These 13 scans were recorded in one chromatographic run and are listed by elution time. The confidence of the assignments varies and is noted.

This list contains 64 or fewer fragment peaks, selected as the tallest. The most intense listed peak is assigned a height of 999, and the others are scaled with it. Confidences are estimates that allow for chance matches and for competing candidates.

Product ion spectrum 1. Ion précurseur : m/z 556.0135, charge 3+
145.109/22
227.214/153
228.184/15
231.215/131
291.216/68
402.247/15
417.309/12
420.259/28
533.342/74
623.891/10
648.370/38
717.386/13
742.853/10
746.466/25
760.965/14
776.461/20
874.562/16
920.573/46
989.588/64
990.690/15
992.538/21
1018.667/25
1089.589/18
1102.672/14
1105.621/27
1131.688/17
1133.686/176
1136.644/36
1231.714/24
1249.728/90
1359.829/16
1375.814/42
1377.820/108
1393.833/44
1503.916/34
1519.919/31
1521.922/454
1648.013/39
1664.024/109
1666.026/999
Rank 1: (itraq4)-K(itraq4)LSEK(itraq4)DLEK(itraq4)
Match probability: 99%
Could also be: -
Annotation: 145.11 whole tag; 291.22 y1; 402.25 y2-18; 417.31 b1; 420.26 y2; 533.34 y3; 623.89 b7(2+); 648.37 y4; 746.47 b4; 920.57 y5; 1018.67 b5; 1133.69 b6; 1136.64 y7; 1231.71 y8-18; 1249.73 y8; 1375.81 b8; 1666.03 precursor

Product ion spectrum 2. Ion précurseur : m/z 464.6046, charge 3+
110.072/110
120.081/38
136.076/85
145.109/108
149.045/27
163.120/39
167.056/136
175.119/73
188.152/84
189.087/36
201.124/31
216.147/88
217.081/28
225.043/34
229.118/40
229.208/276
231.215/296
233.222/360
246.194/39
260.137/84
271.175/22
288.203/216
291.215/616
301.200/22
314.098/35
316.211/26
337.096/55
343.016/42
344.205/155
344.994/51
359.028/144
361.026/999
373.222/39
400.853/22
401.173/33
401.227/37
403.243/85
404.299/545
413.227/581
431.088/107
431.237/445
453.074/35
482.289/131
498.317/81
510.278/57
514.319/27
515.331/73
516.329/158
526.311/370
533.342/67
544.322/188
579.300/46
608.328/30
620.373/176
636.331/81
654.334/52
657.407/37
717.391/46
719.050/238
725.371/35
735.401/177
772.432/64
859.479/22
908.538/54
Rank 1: (itraq4)-AQSIIDSELK(itraq4)
Match probability: 99%
Could also be: -
Annotation: 145.11 whole tag; 188.15 a1; 189.09 internal SE-28; 201.12 internal SI; 216.15 b1; 217.08 internal SE; 229.12 internal ID; 291.22 y1; 316.21 a2; 344.21 b2; 403.24 a3; 404.30 y2; 413.23 b3-18; 431.24 b3; 515.33 y3-18; 516.33 a4; 526.31 b4-18; 533.34 y3; 544.32 b4; 620.37 y4; 657.41 b5; 717.39 y5-18; 735.40 y5; 772.43 b6

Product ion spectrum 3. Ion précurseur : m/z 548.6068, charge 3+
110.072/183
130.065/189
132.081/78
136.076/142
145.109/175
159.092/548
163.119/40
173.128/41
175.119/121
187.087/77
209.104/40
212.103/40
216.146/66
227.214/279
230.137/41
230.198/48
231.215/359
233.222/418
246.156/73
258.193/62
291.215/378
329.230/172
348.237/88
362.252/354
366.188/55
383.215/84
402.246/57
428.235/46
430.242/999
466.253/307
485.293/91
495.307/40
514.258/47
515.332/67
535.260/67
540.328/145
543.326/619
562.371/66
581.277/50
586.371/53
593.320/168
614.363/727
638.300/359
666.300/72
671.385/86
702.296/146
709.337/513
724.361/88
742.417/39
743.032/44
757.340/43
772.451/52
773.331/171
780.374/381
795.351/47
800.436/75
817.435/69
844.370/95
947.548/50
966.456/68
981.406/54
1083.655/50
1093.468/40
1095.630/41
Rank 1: (itraq4)-IGDLAWAAGDM(ox)HAR
Match probability: 99%
Could also be: -
Annotation: 110.07 imm H; 145.11 whole tag; 159.09 imm W; 175.12 y1; 230.20 a1; 246.16 y2; 258.19 b1; 366.19 y3-17; 383.22 y3; 402.25 a3; 430.24 b3; 466.25 y4-64; 515.33 a4; 543.33 b4; 581.28 y5-64; 586.37 a5; 614.36 b5; 638.30 y6-64; 702.30 y6; 709.34 y7-64; 772.45 a6; 773.33 y7; 780.37 y8-64; 800.44 b6; 844.37 y8; 966.46 y9-64

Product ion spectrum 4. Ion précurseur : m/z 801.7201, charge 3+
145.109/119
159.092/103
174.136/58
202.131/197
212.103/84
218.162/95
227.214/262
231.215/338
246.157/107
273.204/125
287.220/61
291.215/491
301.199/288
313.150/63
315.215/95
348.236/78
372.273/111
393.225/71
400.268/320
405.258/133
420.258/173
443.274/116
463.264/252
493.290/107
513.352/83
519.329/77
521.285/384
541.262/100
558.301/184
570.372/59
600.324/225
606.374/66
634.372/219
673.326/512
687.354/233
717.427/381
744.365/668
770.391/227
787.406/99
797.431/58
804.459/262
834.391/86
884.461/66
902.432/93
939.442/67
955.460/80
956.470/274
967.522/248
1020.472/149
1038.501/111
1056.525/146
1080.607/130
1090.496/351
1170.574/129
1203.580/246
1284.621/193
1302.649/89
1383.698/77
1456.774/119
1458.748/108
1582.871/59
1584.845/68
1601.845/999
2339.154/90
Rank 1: (itraq4)-GIQDDAPNTLDVWM(ox)SHGDK(itraq4)
Match probability: 99%
Could also be: -
Annotation: 145.11 whole tag; 159.09 imm W; 174.14 a1; 202.13 b1; 273.20 y1-18; 287.22 a2; 291.22 y1; 313.15 internal PNT; 315.22 b2; 443.27 b3; 463.26 y3; 541.26 internal PNTLD; 558.30 b4; 600.32 y4; 673.33 b5; 687.35 y5; 744.37 b6; 770.39 y6-64; 834.39 y6; 955.46 b8; 956.47 y7-64; 1020.47 y7; 1038.50 b9-18; 1170.57 y9-64; 1284.62 b11; 1383.70 b12
Another precursor seems to contribute: (itraq4)-TFQLYSPTVEK(itraq4) (2+, m/z 800.94): 393.23 b2; 420.26 y2; 519.33 y3; 521.29 b3; 634.37 b4; 717.43 y5; 797.43 b5; 804.46 y6; 884.46 b6; 967.52 y7; 1080.61 y8

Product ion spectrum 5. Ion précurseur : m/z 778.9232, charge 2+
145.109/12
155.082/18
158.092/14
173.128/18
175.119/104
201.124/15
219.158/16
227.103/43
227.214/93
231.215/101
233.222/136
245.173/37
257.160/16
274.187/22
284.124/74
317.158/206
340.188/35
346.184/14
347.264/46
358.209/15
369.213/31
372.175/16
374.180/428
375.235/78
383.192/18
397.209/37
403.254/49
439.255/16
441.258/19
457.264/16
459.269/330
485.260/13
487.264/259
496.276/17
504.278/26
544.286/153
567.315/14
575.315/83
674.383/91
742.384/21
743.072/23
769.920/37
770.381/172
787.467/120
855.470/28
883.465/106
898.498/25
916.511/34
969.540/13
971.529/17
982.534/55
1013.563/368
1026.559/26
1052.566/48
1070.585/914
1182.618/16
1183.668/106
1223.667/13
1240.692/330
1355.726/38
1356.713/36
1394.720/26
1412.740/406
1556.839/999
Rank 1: (itraq4)-GDGIGPEIVAETVR
Match probability: 99%
Could also be: -
Annotation: 145.11 whole tag; 155.08 internal GP; 158.09 y1-17; 173.13 internal TV-28; 175.12 y1; 201.12 internal TV; 227.10 internal PE; 257.16 y2-17; 274.19 y2; 284.12 internal GPE; 317.16 b2; 340.19 internal PEI; 346.18 a3; 358.21 y3-17; 374.18 b3; 375.24 y3; 397.21 internal IGPE; 439.26 internal PEIV; 459.27 a4; 487.26 b4; 504.28 y4; 544.29 b5; 575.32 y5; 674.38 y6; 742.38 a7; 769.92 precursor-18(2+); 770.38 b7; 787.47 y7; 855.47 a8; 883.47 b8; 898.50 y8-18; 916.51 y8; 982.53 b9; 1013.56 y9; 1052.57 y10-18; 1070.59 y10; 1182.62 b11; 1183.67 y11; 1223.67 y12-17; 1240.69 y12; 1355.73 y13; 1556.84 precursor

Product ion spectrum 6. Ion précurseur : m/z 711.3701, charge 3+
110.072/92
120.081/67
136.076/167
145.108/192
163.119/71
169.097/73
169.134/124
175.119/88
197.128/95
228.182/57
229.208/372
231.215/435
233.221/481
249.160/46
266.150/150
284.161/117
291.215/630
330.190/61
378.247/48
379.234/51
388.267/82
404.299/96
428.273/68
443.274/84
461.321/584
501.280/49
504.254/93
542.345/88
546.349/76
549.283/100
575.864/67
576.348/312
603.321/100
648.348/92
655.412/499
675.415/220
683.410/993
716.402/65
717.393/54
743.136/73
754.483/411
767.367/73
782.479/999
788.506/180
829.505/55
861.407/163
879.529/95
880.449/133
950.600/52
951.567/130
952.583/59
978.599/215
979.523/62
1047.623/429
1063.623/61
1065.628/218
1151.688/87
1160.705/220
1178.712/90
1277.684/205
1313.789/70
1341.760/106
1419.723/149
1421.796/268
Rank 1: (itraq4)-DAGLSTGDIDDVILVGGQSR
Match probability: 90%
Could also be: -
Annotation: 145.11 whole tag; 175.12 y1; 501.28 b4; 504.25 y5; 603.32 y6; 716.40 y7; 861.41 b8

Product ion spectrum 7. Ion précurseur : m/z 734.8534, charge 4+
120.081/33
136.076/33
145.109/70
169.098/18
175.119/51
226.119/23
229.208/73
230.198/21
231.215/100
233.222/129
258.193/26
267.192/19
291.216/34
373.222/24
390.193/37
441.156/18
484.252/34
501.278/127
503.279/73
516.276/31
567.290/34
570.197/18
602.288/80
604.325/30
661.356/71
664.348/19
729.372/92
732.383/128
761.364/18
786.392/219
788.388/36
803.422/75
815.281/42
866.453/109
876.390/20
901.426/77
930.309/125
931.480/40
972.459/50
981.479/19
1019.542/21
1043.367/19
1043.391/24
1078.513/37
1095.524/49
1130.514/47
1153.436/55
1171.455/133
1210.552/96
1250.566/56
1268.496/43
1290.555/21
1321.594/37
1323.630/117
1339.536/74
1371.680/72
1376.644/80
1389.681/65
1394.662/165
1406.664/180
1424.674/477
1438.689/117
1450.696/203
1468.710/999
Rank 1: (itraq4)-NMITGAAQM(ox)DGAILVC(cam)SAADGPMPQTR
Match probability: 99%
Could also be: -
Annotation: 145.11 whole tag; 175.12 y1; 390.19 b2; 484.25 y4-17; 501.28 y4; 503.28 b3; 604.33 b4; 729.37 y6; 732.38 b6; 786.39 y7; 803.42 b7; 901.43 y8; 931.48 b8; 972.46 y9; 1078.51 b9; 1250.57 b11; 1290.56 y12; 1321.59 b12

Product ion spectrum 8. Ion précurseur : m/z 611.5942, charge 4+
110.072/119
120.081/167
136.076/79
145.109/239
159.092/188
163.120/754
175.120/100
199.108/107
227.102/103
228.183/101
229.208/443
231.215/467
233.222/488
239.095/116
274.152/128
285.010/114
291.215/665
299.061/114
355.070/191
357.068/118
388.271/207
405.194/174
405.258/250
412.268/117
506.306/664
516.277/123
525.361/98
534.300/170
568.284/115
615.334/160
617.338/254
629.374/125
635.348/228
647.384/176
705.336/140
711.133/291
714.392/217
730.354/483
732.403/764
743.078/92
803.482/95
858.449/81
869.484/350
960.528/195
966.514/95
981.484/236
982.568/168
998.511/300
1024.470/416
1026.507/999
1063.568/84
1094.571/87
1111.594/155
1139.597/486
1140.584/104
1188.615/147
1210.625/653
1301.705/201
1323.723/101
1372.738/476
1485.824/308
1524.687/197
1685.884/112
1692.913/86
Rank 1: (itraq4)-IPLDQAALIEPLSVGHHAYVR
Match probability: 40%
Could also be: -
Annotation: 110.07 imm H; 136.08 imm Y; 145.11 whole tag; 175.12 y1; 858.45 y16-17(2+)

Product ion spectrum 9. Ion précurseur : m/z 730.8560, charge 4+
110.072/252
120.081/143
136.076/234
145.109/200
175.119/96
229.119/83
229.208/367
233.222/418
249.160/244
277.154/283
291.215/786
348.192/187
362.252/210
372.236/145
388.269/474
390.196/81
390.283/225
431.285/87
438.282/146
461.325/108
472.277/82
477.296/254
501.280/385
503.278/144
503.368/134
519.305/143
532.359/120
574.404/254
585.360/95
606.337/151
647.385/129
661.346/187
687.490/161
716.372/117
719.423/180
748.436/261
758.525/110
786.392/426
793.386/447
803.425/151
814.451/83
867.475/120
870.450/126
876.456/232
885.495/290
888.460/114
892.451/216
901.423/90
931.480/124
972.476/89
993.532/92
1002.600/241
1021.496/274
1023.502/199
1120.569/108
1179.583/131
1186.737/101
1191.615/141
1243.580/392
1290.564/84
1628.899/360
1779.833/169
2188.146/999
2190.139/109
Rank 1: (itraq4)-NMITGAAQMDGAILVC(cam)SAADGPMPQTR
Match probability: 90%
Could also be: -
Annotation: 145.11 whole tag; 175.12 y1; 390.20 b2; 501.28 y4; 503.28 b3; 661.35 b5; 786.39 y7; 803.43 b7; 901.42 y8; 931.48 b8; 1290.56 y12
Another precursor seems to contribute: (itraq4)-AVGEYEVEVALHTDAVAK(itraq4) (3+, m/z 730.40): 291.22 y1; 362.25 y2; 372.24 b3; 461.33 y3; 532.36 y4; 647.39 y5; 748.44 y6; 793.39 b6; 885.50 y7; 892.45 b7; 1021.50 b8; 1120.57 b9

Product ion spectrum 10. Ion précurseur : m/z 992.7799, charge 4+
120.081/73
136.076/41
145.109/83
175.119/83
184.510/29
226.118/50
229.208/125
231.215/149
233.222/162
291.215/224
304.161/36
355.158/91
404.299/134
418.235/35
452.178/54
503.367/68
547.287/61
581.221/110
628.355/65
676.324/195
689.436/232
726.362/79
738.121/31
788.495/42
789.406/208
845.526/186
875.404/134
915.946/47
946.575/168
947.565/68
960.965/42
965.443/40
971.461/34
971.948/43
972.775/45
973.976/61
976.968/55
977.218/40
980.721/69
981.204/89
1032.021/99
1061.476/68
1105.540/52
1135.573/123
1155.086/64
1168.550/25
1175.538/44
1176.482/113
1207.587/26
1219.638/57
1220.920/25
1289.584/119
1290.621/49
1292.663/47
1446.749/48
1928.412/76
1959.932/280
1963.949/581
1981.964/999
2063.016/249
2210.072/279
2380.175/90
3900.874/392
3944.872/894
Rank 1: (itraq4)-TTAEEIWNDTDGK(itraq4)VDVFVAGVGTGGTITGVGEVLK(itraq4)
Match probability: 90%
Could also be: -
Annotation: 120.08 imm F; 145.11 whole tag; 291.22 y1; 404.30 y2; 418.24 b3; 503.37 y3; 547.29 b4; 676.32 b5; 689.44 y5; 788.50 y6; 789.41 b6; 845.53 y7; 915.95 b14-18(2+); 946.58 y8; 973.98 b15-17(2+); 1032.02 b16(2+); 1105.54 b17(2+); 1155.09 b18(2+); 1963.95 b15; 2063.02 b16; 2210.07 b17; 2380.18 b19

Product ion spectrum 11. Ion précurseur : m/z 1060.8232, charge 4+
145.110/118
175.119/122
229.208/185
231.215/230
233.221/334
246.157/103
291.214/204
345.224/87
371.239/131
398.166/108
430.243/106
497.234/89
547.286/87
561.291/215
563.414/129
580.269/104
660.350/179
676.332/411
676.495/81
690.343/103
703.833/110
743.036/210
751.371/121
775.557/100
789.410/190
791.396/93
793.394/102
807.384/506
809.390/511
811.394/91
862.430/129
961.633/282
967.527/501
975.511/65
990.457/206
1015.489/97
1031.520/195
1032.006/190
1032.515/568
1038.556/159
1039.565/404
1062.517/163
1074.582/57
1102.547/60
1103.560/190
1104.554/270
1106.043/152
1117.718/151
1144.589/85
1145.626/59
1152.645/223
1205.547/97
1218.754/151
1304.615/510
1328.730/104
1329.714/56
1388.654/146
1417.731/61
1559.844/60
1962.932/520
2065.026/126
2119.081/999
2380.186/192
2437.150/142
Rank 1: (itraq4)-TTAEEIWNDTDGK(itraq4)VDVFVAGVGTGGTITGVGEVLK(itraq4)K(itraq4)
Match probability: 90%
Could also be: -
Annotation: 145.11 whole tag; 246.16 b1; 291.21 y1; 547.29 b4; 563.41 y2; 676.33 b5; 676.50 y3; 775.56 y4; 789.41 b6; 961.63 y6; 1032.01 b16(2+); 1117.72 y8; 1218.75 y9; 2380.19 b19
Another precursor seems to contribute: (itraq4)-TISDETALAMGLIENLQR (2+, m/z 1060.06): 175.12 y1; 690.34 b5; 862.43 b7; 975.51 b8; 1328.73 y12

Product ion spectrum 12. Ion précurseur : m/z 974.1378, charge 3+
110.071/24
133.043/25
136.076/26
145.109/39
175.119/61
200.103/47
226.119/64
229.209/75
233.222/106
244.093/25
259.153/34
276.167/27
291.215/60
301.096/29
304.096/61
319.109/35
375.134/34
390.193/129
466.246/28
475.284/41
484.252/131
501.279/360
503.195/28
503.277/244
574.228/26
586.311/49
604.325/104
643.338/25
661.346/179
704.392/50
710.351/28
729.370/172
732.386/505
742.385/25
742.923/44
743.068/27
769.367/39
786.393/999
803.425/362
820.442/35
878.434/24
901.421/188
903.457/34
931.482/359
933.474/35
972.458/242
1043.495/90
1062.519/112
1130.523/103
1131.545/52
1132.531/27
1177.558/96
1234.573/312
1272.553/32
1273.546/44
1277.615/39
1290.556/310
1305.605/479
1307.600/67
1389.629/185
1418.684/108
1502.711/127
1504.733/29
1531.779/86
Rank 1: (itraq4)-NMITGAAQMDGAILVC(cam)SAADGPMPQTR
Match probability: 99%
Could also be: -
Annotation: 133.04 imm C(cam); 145.11 whole tag; 175.12 y1; 200.10 internal AQ; 226.12 internal PQ; 244.09 internal DGA; 259.15 b1; 276.17 y2; 301.10 internal C(cam)SA-18; 304.10 internal MDG; 319.11 internal C(cam)SA; 375.13 internal QMD; 390.19 b2; 475.28 a3; 484.25 y4-17; 501.28 y4; 503.28 b3; 586.31 b4-18; 604.33 b4; 643.34 b5-18; 661.35 b5; 704.39 a6; 729.37 y6; 732.39 b6; 769.37 y7-17; 786.39 y7; 803.43 b7; 901.42 y8; 931.48 b8; 972.46 y9; 1043.50 y10; 1062.52 b9; 1130.52 y11; 1177.56 b10; 1234.57 b11; 1272.55 y12-18; 1273.55 y12-18+i; 1277.62 a12; 1290.56 y12; 1305.61 b12; 1389.63 y13; 1418.68 b13; 1502.71 y14; 1531.78 b14

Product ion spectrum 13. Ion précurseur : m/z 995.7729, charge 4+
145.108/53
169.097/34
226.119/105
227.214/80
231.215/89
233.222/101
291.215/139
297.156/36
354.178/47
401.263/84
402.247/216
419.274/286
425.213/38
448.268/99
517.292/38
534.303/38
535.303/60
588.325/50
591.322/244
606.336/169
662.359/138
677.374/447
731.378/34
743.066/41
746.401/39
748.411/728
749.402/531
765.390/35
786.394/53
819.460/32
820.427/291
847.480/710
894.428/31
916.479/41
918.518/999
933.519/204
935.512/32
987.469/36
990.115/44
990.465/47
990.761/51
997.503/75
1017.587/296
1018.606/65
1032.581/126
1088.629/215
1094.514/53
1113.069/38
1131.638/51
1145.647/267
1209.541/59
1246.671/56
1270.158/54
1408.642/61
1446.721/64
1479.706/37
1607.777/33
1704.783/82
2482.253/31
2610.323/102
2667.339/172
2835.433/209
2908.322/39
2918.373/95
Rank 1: (itraq4)-FGVSAAAVAVAGPAGAGAADAEEK(itraq4)TEFDVVLASAGDQK(itraq4)
Match probability: 99%
Could also be: -
Annotation: 145.11 whole tag; 169.10 internal PA; 226.12 internal AGP; 291.22 y1; 297.16 internal AGPA; 354.18 internal PAGAG; 401.26 y2-18; 402.25 y2-17; 419.27 y2; 425.21 internal PAGAGA; 448.27 b3; 517.29 b4-18; 534.30 y3; 535.30 b4; 588.33 b5-18; 591.32 y4; 606.34 b5; 662.36 y5; 677.37 b6; 731.38 y6-18; 748.41 b7; 820.43 y7; 847.48 b8; 916.48 y8-17; 918.52 b9; 933.52 y8; 1017.59 b10; 1032.58 y9; 1088.63 b11; 1113.07 y18(2+); 1131.64 y10; 1145.65 b12; 1246.67 y11; 1270.16 y22(2+); 1446.72 y27(2+); 2482.25 y21; 2610.32 y23; 2667.34 y24; 2835.43 y26

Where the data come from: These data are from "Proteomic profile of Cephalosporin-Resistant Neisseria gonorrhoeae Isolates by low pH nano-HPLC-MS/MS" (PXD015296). Species: Neisseria gonorrhoeae. The proteins had been digested by trypsin. MS used: Q Exactive.